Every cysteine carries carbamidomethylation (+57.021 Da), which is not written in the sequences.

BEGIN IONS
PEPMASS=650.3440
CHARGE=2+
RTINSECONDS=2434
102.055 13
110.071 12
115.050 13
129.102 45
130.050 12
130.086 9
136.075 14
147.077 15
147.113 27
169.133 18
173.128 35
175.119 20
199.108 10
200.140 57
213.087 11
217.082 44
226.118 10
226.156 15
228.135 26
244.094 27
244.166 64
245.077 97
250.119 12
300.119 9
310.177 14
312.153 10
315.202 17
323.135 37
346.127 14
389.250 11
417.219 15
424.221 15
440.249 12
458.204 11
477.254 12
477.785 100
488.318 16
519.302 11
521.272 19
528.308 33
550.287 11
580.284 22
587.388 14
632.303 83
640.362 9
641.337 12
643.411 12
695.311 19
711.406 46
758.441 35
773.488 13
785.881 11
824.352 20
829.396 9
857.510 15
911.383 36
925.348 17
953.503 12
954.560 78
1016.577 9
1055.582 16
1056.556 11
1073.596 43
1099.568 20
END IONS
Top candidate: DETPVDKTVAPK
Estimated confidence: near certain, 99%
Modified residues: none
Precursor error: +1.3 ppm
Bond coverage: 8 of 11
From protein: NADH dehydrogenase [ubiquinone] 1 alpha subcomplex subunit 12 (DPMN_016605, A0A9D4S7C3)
Protein positions: 91-102
Precursor neutral mass: 1298.673 Da
Interpreted peaks: imm. E at 102.055; y1-18 at 129.102; y1-17 at 130.086; y1 at 147.113; a2 at 217.082; y2-18 at 226.156; y2 at 244.166; b2 at 245.077; internal-PVD at 312.153; y3 at 315.202; b3 at 346.127; internal-PVDK at 440.249; y9^2 at 477.785; y10-18^2 at 519.302; y10^2 at 528.308; precursor-18^2 at 641.337; y6 at 643.411; y7 at 758.441; y8 at 857.510; y9 at 954.560
Another precursor seems to contribute: GGEM(ox)SEDYNGAR/2 at m/z 651.26, with b2 at 115.050; y1 at 175.119; b3 at 244.094; y4 at 417.219; y5 at 580.284; y6 at 695.311; y7 at 824.352; y8 at 911.383

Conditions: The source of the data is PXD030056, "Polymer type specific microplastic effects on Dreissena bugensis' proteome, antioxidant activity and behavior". Sample origin: Dreissena rostriformis bugensis. Sample details: material: digestive gland. Proteolysis was carried out with trypsin. Tandem mass spectra were obtained on Q Exactive HF-X.